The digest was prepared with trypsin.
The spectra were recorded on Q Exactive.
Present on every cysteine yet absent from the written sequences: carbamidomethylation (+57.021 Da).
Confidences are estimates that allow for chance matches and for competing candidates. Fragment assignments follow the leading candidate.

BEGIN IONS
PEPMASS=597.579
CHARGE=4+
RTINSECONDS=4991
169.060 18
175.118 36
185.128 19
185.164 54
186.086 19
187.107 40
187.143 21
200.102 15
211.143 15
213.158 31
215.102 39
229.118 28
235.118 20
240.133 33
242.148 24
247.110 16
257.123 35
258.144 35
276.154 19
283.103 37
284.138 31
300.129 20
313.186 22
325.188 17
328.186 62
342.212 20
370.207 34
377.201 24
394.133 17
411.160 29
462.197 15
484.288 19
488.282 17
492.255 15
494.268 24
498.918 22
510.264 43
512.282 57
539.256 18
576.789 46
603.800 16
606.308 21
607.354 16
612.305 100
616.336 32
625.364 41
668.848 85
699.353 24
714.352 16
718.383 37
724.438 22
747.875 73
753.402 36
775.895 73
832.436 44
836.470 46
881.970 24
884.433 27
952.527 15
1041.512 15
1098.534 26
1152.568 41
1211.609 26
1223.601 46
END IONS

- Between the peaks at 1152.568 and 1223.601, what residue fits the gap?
  The residue matching the gap of 71.033 is alanine (A), residue mass 71.037.

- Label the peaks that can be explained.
  276.15 -> y2, 510.26 -> y4, 836.47 -> y7, 1152.57 -> y10, 576.79 -> y10^2, 1223.60 -> y11, 612.31 -> y11^2, 668.85 -> y12^2, 718.38 -> y13^2, 775.90 -> y14^2, 832.44 -> y15^2, 881.97 -> y16^2, 313.19 -> b4, 512.28 -> b7, 625.36 -> b8, 258.14 -> y2-H2O, 492.26 -> y4-H2O, 494.27 -> b7-H2O, 607.35 -> b8-H2O, 484.29 -> a7, 185.13 -> internal AL, 185.16 -> internal IV-CO, 186.09 -> internal GAG, 187.11 -> internal DV-CO, 200.10 -> internal AGA, 211.14 -> internal LP, 213.16 -> internal IV, 215.10 -> internal DV, 229.12 -> internal ID, 235.12 -> internal PH, 242.15 -> internal ALG, 257.12 -> internal GAGA, 328.19 -> internal VID

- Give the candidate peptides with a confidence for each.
  AALGAGAIVIDVLASNDGRLPHEK
Chance of being right: 0.99